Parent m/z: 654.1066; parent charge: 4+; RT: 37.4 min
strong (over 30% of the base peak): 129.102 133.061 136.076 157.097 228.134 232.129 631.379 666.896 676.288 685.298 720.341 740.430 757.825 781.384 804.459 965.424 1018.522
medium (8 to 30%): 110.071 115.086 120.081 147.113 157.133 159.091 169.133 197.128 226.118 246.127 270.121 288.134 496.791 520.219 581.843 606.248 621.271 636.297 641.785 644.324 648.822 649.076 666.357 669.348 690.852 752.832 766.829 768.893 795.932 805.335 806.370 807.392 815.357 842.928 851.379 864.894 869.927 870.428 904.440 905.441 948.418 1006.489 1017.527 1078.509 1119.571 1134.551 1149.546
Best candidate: (-17.03)-QRVVAEDPQQFAVAVPHTTRPRK, highly likely
Chemical formula: C115H185N37O33
Calculated monoisotopic mass: 2612.3936 Da
Intensity explained: 30%
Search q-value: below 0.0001
Protein's organism: Mus musculus
Observed mass: 2612.397 Da
Order not fixed by the main ion series: Q1-E6, P8-Q9, A14-V15, P16-R22
Ions assigned: 147.113: y_1 | 496.791: y_8^2 | 581.843: y_10^2 | 631.379: y_11^2 | 666.896: y_12^2 | 740.430: y_13^2 | 804.459: y_14^2 | 666.357: b_6 | 781.384: b_7 | 1006.489: b_9 | 1134.551: b_10 | 129.102: y_1-H2O | 110.071: imm. H | 120.081: imm. F
Probably co-isolated: GVAINMVTEEDK, charge 2, m/z 653.32; its peaks: 157.097: b_2 | 228.134: b_3 | 621.271: y_5 | 720.341: y_6 | 851.379: y_7 | 965.424: y_8 | 1078.509: y_9 | 1149.546: y_10

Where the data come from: The study covers Homo sapiens and Mus musculus. The sample: strain: C57BL/6; material: cerebellum; genotype: wild type; extract: whole tissue lysate (8 M urea); method: Orbitrap Exploris 480. Digestion of the proteins employed trypsin. The fragmentation method was HCD.